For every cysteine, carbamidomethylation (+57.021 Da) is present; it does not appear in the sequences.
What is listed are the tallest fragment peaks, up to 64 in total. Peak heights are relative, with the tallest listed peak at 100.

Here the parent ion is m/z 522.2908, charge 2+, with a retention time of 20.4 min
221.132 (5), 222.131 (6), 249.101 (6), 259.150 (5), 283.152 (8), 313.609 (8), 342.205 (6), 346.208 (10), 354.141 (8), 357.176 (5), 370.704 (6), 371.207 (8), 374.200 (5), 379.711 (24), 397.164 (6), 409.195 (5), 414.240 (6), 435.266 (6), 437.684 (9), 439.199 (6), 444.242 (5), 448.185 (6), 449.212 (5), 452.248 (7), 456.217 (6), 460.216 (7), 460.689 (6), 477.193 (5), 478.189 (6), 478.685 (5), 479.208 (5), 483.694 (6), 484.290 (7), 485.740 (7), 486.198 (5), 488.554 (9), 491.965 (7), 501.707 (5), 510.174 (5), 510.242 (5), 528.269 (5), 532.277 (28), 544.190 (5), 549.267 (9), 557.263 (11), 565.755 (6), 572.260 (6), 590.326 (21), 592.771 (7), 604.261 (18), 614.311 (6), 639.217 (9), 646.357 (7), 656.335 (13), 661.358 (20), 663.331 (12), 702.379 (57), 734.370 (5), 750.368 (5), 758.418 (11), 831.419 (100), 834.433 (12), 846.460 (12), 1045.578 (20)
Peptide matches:
- VLEGIDAAQK: 90%
Formula: C45H78N12O16; Monoisotopic mass: 1042.5659 Da; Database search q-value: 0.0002; Neutral mass: 1042.567 Da
Assigned peaks: 342.21 is b3, 346.21 is y3, 357.18 is internal-GIDA, 532.28 is y5, 702.38 is y7, 831.42 is y8

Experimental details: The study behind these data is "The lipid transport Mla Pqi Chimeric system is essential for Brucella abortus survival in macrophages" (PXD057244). The sample comes from Brucella abortus. Cells lysed with DDM buffer and sonicated; avidin blocking; MpcA-StrepTag affinity purification on MagStrep XT beads; FASP tryptic digestion; LC-MS/MS on a timsTOF Pro. Sample details: material: cell lysate; extract: Strep-tag affinity pull-down of MpcA (MagStrep XT beads). Enzyme: trypsin. Measurements were performed with timsTOF Pro as the instrument.